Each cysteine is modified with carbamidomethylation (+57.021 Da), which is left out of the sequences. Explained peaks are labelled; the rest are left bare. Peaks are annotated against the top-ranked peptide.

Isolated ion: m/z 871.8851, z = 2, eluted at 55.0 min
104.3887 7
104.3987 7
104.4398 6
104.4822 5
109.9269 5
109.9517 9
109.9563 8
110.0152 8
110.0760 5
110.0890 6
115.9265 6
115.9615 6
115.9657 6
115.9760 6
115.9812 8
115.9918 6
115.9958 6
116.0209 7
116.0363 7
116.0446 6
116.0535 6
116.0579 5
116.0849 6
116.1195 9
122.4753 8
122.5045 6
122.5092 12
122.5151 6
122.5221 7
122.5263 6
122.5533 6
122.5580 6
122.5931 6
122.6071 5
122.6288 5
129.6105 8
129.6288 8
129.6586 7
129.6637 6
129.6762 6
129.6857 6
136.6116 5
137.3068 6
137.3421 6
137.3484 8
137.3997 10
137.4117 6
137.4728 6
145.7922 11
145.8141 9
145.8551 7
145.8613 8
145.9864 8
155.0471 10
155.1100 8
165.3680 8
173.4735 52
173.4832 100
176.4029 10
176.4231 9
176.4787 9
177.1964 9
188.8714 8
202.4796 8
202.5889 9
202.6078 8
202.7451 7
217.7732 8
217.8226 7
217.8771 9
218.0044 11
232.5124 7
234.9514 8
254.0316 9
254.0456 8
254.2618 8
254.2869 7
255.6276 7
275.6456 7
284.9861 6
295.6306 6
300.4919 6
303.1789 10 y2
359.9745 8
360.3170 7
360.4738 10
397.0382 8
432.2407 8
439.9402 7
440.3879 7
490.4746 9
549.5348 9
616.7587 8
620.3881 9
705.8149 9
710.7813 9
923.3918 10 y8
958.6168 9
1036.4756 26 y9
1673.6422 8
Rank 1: ATNGDTFLGGEDFDQR
Posterior probability: 0.60
Other possibilities: anything else, 0.40

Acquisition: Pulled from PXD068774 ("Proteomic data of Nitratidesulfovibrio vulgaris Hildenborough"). The specimen is from Nitratidesulfovibrio vulgaris str. Hildenborough. Experimental condition: strain: Hildenborough DSM 644; material: whole cell pellet; treatment: no sulfamethoxazole; dose: 0 µM; medium: hydrogen, acetate, sulfate; time: day 31, late stationary phase; extract: tryptic digest of crude extract. Enzyme: trypsin. The mass spectrometer used was Orbitrap Fusion, with HCD as the fragmentation method.